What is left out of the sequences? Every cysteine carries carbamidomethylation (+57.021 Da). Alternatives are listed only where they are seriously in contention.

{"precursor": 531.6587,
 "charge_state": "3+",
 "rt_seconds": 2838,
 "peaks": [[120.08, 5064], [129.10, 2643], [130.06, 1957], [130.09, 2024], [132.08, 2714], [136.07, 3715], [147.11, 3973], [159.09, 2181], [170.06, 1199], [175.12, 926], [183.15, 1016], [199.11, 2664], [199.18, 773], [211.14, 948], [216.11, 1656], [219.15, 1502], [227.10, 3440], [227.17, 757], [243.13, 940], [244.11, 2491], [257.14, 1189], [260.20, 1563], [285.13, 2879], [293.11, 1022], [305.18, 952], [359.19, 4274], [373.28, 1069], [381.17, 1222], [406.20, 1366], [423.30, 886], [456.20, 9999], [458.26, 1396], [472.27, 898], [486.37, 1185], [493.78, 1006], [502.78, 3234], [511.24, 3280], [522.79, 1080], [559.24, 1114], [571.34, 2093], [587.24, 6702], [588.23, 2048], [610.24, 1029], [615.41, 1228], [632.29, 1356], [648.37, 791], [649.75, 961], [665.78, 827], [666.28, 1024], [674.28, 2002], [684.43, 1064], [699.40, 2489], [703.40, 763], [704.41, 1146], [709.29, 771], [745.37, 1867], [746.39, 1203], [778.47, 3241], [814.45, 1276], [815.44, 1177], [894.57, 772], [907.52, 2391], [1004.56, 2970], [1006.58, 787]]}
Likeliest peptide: KSEIIQPLVIIPDK (0.99)
Mods: none
Calculated mass: 1591.9549 Da
Precursor error: -0.4 ppm
Share of listed intensity explained: 20%
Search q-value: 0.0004
Source protein: Helicase sen1 (herd-1, Q9NEM5)
Order not shown by the fragments: K1-I4, P7-L8, V9-I10, P12-D13
What each peak is: 129.10 y1-H2O; 130.09 y1-NH3; 147.11 y1; 199.11 b2-NH3; 359.19 y3; 458.26 b4; 472.27 y4; 571.34 b5; 684.43 y6; 699.40 b6; 894.57 y8

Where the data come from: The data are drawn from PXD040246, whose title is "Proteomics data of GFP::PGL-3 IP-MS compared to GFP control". The biological source of the sample is Caenorhabditis elegans. The sample: material: embryos; treatment: heat stress (26 °C); extract: GFP-Trap immunoprecipitation. Protein cleavage by trypsin. Acquisition: HCD on Orbitrap Exploris 480.